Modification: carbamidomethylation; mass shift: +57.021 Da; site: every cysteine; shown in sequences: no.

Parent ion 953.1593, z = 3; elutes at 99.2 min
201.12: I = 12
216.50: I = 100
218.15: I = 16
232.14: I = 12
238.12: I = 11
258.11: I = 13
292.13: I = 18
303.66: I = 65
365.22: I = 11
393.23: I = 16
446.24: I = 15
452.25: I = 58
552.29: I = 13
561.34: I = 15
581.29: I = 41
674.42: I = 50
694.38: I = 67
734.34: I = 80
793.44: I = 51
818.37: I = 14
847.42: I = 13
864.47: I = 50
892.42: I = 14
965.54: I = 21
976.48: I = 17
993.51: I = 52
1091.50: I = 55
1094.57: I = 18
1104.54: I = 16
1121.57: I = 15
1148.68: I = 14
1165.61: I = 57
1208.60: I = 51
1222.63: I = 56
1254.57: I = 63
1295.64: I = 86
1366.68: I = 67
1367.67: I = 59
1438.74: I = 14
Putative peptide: KLATFIYQEAGPTAASSQEAVLESFAK
ID confidence: confident, 99%
PTMs: none
Chemical formula: C129H201N31O42
Precursor error: +0.5 ppm
Matched intensity: 61%
Source protein: DNA ligase (ligA, Q8DT49)
Protein positions: 210-236
Organism: Streptococcus mutans
Order taken from the database: K1-F5, Y7-Q8, P12-A14, A26-K27
Fragment annotation: 201.12 [y2-NH3] | 218.15 [y2] | 258.11 [QE internal] | 292.13 [YQ internal] | 365.22 [y3] | 452.25 [y4] | 552.29 [y10-H2O++] | 561.34 [b5] | 581.29 [y5] | 674.42 [b6] | 694.38 [y6] | 793.44 [y7] | 864.47 [y8] | 965.54 [b8] | 976.48 [y9-NH3] | 993.51 [y9] | 1094.57 [b9] | 1104.54 [y10-NH3] | 1121.57 [y10] | 1165.61 [b10] | 1208.60 [y11] | 1222.63 [b11] | 1295.64 [y12] | 1366.68 [y13]

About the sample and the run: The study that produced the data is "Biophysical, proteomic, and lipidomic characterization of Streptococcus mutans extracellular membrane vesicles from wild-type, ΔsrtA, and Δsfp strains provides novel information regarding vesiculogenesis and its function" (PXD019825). The biological source of the sample is Streptococcus mutans serotype C. Sample conditions: material: cytoplasmic membrane; medium: Terleckyj defined medium; genotype: wild type. Proteins were subjected to digestion with trypsin. Spectrometer: Q Exactive HF.